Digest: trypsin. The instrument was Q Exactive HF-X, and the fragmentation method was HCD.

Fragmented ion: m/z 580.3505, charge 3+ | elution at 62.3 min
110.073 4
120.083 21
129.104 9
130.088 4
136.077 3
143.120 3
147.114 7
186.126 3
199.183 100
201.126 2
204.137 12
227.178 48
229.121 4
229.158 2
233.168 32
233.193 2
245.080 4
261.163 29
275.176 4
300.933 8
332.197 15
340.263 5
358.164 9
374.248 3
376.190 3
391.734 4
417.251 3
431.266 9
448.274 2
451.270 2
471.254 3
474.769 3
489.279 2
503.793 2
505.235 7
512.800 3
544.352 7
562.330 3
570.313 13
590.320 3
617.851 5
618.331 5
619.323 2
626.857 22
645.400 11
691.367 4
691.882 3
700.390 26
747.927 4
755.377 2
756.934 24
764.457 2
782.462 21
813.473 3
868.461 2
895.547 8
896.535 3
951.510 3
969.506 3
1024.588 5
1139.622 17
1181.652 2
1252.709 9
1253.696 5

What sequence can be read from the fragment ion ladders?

Precursor: m/z 580.3505; charge: 3+; neutral mass: 1738.030 Da.

From the C-terminus, the y series, with water plus one proton (19.018) as its origin:
y1 147.114: +128.096 = K
y2 204.137: +57.023 = G
y3 275.176: +71.039 = A
y4 332.197: +57.021 = G
y5 431.266: +99.069 = V
y6 544.352: +113.086 = L/I
y7 645.400: +101.048 = T
y8 782.462: +137.062 = H
y9 895.547: +113.085 = L/I
y10 1024.588: +129.041 = E
y11 1139.622: +115.034 = D
y12 1252.709: +113.087 = L/I
Spacing between the final y ion and MH+: 486.33 = a gap, not read here

b ions read from the N-terminal end; the starting point is a proton (1.007):
b2 227.178: +226.171 = a mass that would fit L/I + L/I
b3 340.263: +113.085 = L/I

From b 340.263, y 1252.709 and the neutral mass: 147.07 = F

Reading, N- to C-terminus: [226.171]LFLDELHTLVGAGK (unresolved stretches are given as masses). I and L are not distinguished.

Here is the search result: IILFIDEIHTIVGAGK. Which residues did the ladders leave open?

II weighs 226.168, for the gap of 226.171.
Its calculated mass is 1738.003 Da, and the precursor gives 1738.030.

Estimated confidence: secure
Fragment assignments:
147.11	y1
204.14	y2
275.18	y3
332.20	y4
431.27	y5
544.35	y6
645.40	y7
782.46	y8
391.73	y8^2
895.55	y9
448.27	y9^2
1024.59	y10
512.80	y10^2
1139.62	y11
570.31	y11^2
1252.71	y12
626.86	y12^2
700.39	y13^2
756.93	y14^2
813.47	y15^2
227.18	b2
340.26	b3
129.10	y1-H2O
130.09	y1-NH3
186.13	y2-H2O
764.46	y8-H2O
503.79	y10-H2O^2
617.85	y12-H2O^2
691.88	y13-NH3^2
747.93	y14-H2O^2
199.18	a2
201.13	int. ID-CO
229.12	int. ID
233.17	int. LF-CO
245.08	int. DE
261.16	int. LF
358.16	int. IDE
374.25	int. ILF
376.19	int. FID
451.27	int. HTIV
471.25	int. IDEI
489.28	int. LFID
505.24	int. FIDE
110.07	Imm-H
120.08	Imm-F